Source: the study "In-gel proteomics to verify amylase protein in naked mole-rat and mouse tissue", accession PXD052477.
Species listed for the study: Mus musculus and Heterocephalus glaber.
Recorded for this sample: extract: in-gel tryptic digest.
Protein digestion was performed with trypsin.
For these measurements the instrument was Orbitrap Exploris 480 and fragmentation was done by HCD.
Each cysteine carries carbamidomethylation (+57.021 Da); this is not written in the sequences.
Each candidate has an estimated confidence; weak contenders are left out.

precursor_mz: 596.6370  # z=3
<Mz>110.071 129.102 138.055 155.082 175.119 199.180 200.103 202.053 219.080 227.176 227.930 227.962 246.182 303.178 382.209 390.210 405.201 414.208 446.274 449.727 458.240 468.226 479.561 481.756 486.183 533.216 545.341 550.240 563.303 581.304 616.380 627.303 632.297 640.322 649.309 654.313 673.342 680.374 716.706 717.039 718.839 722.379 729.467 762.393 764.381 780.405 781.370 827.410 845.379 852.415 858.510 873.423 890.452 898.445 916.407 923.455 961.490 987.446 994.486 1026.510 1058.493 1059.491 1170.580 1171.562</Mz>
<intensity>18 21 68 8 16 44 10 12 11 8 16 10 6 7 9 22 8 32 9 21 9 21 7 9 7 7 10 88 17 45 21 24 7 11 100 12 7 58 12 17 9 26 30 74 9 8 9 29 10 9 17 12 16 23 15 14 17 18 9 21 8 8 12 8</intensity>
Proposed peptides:
1) SATHALVM[+15.9949]AQLVCSGAR [very high]
Modifications: oxidation on M8 | Molecular formula: C73H126N24O24S2 | Mass error: +4.1 ppm | Intensity explained: 51% | Cleavages seen: 11 of 16
Peak identities: 175.119 y1 | 303.178 y3 | 390.210 y4 | 550.240 y5 | 649.309 y6 | 762.393 y7 | 890.452 y8 | 961.490 y9 | 468.226 b5 | 581.304 b6 | 680.374 b7 | 827.410 b8 | 414.208 b8^2+ | 898.445 b9 | 449.727 b9^2+ | 1026.510 b10 | 533.216 y5-NH3 | 873.423 y8-NH3 | 405.201 b8-H2O^2+ | 200.103 int. AQ | 110.071 imm H
Likely co-fragmented peptide: AM[+15.9949]PGAQRYPQTGNHELAVALSR, charge 4, m/z 596.56; its peaks: 219.080 b2 | 446.274 y4 | 545.341 y5 | 616.380 y6 | 729.467 y7 | 858.510 y8